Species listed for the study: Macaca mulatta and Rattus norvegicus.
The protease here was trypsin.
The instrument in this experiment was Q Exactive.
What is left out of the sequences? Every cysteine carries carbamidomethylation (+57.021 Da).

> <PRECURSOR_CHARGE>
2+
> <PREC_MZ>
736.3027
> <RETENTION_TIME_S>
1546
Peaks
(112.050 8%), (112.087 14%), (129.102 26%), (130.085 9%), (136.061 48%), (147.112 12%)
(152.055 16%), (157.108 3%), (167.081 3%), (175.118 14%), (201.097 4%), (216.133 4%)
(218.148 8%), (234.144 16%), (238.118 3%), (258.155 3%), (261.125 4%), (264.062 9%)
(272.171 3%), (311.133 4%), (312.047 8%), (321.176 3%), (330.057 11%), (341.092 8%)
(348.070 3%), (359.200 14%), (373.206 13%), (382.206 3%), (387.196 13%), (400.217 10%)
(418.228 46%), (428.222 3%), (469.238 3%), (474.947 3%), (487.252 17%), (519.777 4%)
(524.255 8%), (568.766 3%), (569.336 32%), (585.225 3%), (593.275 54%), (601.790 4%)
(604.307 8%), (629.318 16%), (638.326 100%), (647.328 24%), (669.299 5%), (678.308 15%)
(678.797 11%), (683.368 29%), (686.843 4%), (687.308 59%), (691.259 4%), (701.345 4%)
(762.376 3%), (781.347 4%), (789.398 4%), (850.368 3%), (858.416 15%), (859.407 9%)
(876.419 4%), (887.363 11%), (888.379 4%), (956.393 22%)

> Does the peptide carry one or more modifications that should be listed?
Yes, the peptide bears phosphorylation on S5 and phosphorylation on S8.

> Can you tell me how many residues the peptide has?
The peptide is 12 residues long.

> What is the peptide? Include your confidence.
TERHS[Phospho]PVS[Phospho]PSSK (confidence 0.99)

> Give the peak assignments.
112.087  imm. R-NH3
129.102  y1-H2O
130.085  y1-NH3
147.112  y1
216.133  y2-H2O
234.144  y2
321.176  y3
359.200  a3
387.196  b3
400.217  y4-H2O
418.228  y4
487.252  y5-H3PO4
524.255  b4
585.225  y5
593.275  b5-H3PO4
683.368  y7-H3PO4
687.308  parent-H3PO4++
691.259  b5
781.347  y7
789.398  b7-H3PO4
850.368  y8-H3PO4
887.363  b7
956.393  b8-H3PO4